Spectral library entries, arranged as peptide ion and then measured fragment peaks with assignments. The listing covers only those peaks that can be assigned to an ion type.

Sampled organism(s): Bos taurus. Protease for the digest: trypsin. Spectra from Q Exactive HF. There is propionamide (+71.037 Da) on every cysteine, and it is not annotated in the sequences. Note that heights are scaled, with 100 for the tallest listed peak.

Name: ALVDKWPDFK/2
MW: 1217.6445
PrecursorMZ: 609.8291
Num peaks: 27
86.097 67 imm L/I
120.081 19 imm F
129.102 62 y1-H2O
130.086 19 y1-NH3
147.112 49 y1
157.134 99 a2
159.092 14 imm W
185.128 88 b2
244.130 16 int(DK)
276.171 13 y2-H2O
284.197 8 b3
294.181 100 y2
392.182 8 y3-NH3
399.226 10 b4
409.206 14 y3
410.722 10 y6^2
506.261 49 y4
517.769 16 y8^2
527.324 9 b5
574.310 11 y9^2
600.819 17 p-H2O^2
692.341 20 y5
713.394 21 b6
820.428 17 y6
925.478 9 b8
935.461 36 y7
1034.533 31 y8
Assignment confidence: 99%

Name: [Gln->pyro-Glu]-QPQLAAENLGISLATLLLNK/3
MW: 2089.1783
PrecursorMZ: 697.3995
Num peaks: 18
173.128 7 int(IS-CO)
201.122 7 int(IS)
209.092 8 b2
244.129 6 y2-NH3
261.156 17 y2
315.129 10 int(AEN)
337.150 100 b3
374.239 10 y3
422.237 19 a4
450.234 39 b4
487.320 14 y4
521.273 37 b5
592.305 10 b6
701.454 16 y6
721.338 7 b7
772.494 32 y7
972.612 33 y9
1142.714 9 y11
Assignment confidence: 99%

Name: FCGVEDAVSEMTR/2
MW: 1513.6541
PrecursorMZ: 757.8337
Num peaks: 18
120.081 45 imm F
201.123 9 int(VE-CO)
229.119 40 int(VE)
232.077 13 int(CG)
294.126 65 a2
322.121 49 b2
331.143 15 int(CGV)
379.142 26 b3
407.208 12 y3
450.218 15 a4
478.213 8 b4
623.281 35 y5
722.353 21 y6
793.389 31 y7
908.410 36 y8
1037.454 77 y9
1136.527 18 y10
1193.545 100 y11
Assignment confidence: 99%

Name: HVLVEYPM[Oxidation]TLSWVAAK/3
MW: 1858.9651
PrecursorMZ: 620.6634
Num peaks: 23
129.103 44 y1-H2O
130.087 15 y1-NH3
136.076 100 imm Y
147.113 35 y1
201.124 17 y2-NH3
209.140 31 a2
218.150 23 y2
237.135 43 b2
245.096 38 int(PM[Oxidation])
289.186 23 y3
332.206 16 b3-H2O
350.219 18 b3
449.282 19 b4
528.299 19 y10-CH4SO^2
560.296 50 y10^2
574.334 15 y5
578.332 56 b5
661.370 45 y6
713.402 24 a6
741.394 86 b6
774.450 22 y7
875.505 55 y8
1119.585 15 y10
Assignment confidence: 99%